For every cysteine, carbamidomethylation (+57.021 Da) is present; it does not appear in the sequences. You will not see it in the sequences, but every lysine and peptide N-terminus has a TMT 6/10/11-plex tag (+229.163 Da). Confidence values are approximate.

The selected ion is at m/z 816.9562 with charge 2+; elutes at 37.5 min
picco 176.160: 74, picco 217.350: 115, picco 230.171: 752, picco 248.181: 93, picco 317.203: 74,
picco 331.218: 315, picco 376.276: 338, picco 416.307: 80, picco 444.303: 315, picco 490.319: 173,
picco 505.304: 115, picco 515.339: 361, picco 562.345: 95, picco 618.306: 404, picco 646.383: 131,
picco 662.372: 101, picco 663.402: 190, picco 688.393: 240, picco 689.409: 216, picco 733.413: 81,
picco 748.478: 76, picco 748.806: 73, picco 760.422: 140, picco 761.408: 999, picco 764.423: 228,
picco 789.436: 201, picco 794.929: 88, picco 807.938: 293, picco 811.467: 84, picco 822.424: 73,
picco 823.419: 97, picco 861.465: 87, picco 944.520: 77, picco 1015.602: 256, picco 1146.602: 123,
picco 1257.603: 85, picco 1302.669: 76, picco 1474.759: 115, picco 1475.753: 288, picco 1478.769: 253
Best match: SWN[+0.9840]ALAAPSEK
Confidence in the match: toss-up
Other contenders: nothing close
What each peak is:
picco 176.160: 74 = unknown, picco 217.350: 115 = unknown, picco 230.171: 752 = intact tag, picco 248.181: 93 = unknown, picco 317.203: 74 = b1,
picco 331.218: 315 = unknown, picco 376.276: 338 = y1, picco 416.307: 80 = unknown, picco 444.303: 315 = unknown, picco 490.319: 173 = unknown,
picco 505.304: 115 = unknown, picco 515.339: 361 = unknown, picco 562.345: 95 = unknown, picco 618.306: 404 = b3, picco 646.383: 131 = unknown,
picco 662.372: 101 = unknown, picco 663.402: 190 = unknown, picco 688.393: 240 = unknown, picco 689.409: 216 = y4, picco 733.413: 81 = unknown,
picco 748.478: 76 = unknown, picco 748.806: 73 = unknown, picco 760.422: 140 = unknown, picco 761.408: 999 = unknown, picco 764.423: 228 = unknown,
picco 789.436: 201 = unknown, picco 794.929: 88 = unknown, picco 807.938: 293 = parent-H2O++, picco 811.467: 84 = unknown, picco 822.424: 73 = unknown,
picco 823.419: 97 = unknown, picco 861.465: 87 = unknown, picco 944.520: 77 = b7, picco 1015.602: 256 = y8, picco 1146.602: 123 = unknown,
picco 1257.603: 85 = unknown, picco 1302.669: 76 = unknown, picco 1474.759: 115 = unknown, picco 1475.753: 288 = unknown, picco 1478.769: 253 = unknown

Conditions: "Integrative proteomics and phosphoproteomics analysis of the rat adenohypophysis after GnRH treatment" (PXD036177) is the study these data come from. The sample material stems from Rattus norvegicus. Sample details: material: adenohypophysis; multiplexed conditions: negative control and GnRH (gonadorelin) treated. Proteins were subjected to digestion with trypsin. Mass spectrometer: Q Exactive HF. Fragmentation method: HCD.